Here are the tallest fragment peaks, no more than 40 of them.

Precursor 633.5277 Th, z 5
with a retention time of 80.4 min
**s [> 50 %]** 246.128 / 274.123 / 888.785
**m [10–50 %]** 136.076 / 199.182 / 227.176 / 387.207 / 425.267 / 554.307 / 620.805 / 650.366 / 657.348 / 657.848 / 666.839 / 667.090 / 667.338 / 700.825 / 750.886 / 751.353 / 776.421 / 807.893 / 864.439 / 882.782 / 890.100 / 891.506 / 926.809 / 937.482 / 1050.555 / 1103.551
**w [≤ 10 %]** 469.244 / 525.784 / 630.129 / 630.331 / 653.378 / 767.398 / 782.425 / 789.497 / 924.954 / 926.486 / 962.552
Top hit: C[Carbamidomethyl]LILPARPALDSELLTC[Carbamidomethyl]HSAEYVEHLR
Estimated probability: 0.90
Close rivals: n/a
Mods: carbamidomethylation on C1 and carbamidomethylation on C17
Matched intensity: 64%
Backbone bonds with an ion: 12 of 26
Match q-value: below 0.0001
Protein: Protein deacetylase HDAC6 (Hdac6, Q9Z2V5)
Taxon: Mus musculus
Stretches of unproven order: C1-L2, P5-E13, S19-Y22, H25-R27
Assignments:
imm. Y: 136.08
int(LI-CO): 199.18
int(LI): 227.18
a2: 246.13
b2: 274.12
b3: 387.21
y3: 425.27
y4: 554.31
y10^2+: 620.81
prec-NH3^5+: 630.13
prec-NH3^5+ isotope: 630.33
b6-H2O: 650.37
y5: 653.38
y11^2+: 700.83
y12^2+: 751.35
y13^2+: 807.89
y14^2+: 864.44
y23^3+: 888.79
y24^3+: 926.49
y9: 1103.55

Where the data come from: The sample material stems from Mus musculus. Recorded for this sample: strain: MIN6; material: small extracellular vesicles from beta cells; treatment: pro-inflammatory cytokines. Protein cleavage by trypsin. Instrument: Orbitrap Fusion Lumos, HCD.